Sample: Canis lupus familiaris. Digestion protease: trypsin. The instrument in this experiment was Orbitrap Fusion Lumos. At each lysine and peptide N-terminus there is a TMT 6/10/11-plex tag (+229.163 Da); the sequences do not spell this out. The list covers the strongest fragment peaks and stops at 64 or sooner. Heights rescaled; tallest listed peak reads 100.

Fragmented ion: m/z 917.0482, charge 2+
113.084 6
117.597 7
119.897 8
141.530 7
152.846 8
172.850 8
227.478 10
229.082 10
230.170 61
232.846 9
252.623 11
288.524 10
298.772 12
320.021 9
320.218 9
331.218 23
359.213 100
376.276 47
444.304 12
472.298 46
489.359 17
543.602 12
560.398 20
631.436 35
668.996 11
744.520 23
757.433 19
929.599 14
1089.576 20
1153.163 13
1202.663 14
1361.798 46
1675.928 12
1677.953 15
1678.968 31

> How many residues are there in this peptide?
Peptide length = 13 residues.

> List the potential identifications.
ELPSTFGQLAALK
Chance of being right: 0.99

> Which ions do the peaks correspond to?
376.28 -> y1, 489.36 -> y2, 560.40 -> y3, 631.44 -> y4, 744.52 -> y5, 929.60 -> y7, 1361.80 -> y11, 359.21 -> b1, 472.30 -> b2, 757.43 -> b5, 1089.58 -> b8, 1202.66 -> b9, 331.22 -> a1, 444.30 -> a2, 230.17 -> whole tag

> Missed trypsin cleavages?
None present.

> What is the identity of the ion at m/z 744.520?
The peak at m/z 744.520 belongs to y5, i.e. the last 5 residues (LAALK), charge 1+.